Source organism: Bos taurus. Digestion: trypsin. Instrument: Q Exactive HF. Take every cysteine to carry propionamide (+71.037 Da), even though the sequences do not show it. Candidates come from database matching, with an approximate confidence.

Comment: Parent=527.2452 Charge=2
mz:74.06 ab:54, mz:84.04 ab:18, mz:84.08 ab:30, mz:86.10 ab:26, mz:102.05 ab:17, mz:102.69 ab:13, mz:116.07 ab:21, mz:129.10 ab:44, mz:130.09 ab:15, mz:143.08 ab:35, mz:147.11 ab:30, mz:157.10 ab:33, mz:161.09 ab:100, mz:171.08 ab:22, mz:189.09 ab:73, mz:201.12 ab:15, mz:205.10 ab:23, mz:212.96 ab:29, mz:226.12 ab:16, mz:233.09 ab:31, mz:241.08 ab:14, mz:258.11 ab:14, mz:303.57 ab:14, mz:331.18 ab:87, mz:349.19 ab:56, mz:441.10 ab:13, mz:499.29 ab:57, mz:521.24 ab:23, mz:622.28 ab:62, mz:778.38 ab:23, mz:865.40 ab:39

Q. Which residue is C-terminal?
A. K (lysine).

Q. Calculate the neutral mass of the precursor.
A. 1052.476 Da, where the mass equals 2 times (m/z − 1.00728).

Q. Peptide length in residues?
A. 10 residues long.

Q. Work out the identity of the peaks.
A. y1+ = 147.11, y2+ = 349.19, y4+ = 521.24, y5+ = 622.28, y7+ = 778.38, y8+ = 865.40, b2+ = 189.09, y1-H2O+ = 129.10, y1-NH3+ = 130.09, y2-H2O+ = 331.18, b2-H2O+ = 171.08, b3-H2O+ = 258.11, a1+ = 74.06, a2+ = 161.09, int(GV) = 157.10, imm. K-NH3 = 84.08

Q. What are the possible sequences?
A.
1) TSSGVTGDW[Oxidation]K - probable, 90%